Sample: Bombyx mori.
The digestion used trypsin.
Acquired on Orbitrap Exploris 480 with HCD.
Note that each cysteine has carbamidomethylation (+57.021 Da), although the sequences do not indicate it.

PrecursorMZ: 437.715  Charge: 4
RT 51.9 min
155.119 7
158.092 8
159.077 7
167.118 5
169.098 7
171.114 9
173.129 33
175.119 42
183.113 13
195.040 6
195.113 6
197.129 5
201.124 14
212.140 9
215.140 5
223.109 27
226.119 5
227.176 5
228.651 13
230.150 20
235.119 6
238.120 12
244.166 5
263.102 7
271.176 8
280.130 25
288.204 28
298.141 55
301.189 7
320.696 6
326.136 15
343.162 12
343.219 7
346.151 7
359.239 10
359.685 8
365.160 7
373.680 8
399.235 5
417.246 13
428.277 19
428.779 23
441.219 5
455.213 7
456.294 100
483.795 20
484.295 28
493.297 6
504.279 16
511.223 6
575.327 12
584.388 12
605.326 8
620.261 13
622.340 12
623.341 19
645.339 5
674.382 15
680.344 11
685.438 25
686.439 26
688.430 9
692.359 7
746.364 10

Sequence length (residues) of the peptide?
Number of residues: 15.

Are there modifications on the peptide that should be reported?
No modification to report.

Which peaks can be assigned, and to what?
y1 = 175.119 | y2 = 288.204 | y3 = 417.246 | y4 = 504.279 | y5 = 605.326 | y6 = 692.359 | b2 = 201.124 | b7 = 746.364 | b7^2 = 373.680 | b8^2 = 455.213 | y1-NH3 = 158.092 | y2-NH3 = 271.176 | y3-H2O = 399.235 | b2-H2O = 183.113 | a2 = 173.129

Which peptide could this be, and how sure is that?
VTVHDGHYFSTSELR
Certainty: 0.99

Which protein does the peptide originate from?
Hemolin (A0A8R2QR76), residues 1087 to 1101; it is shared, with other genes numbering 3.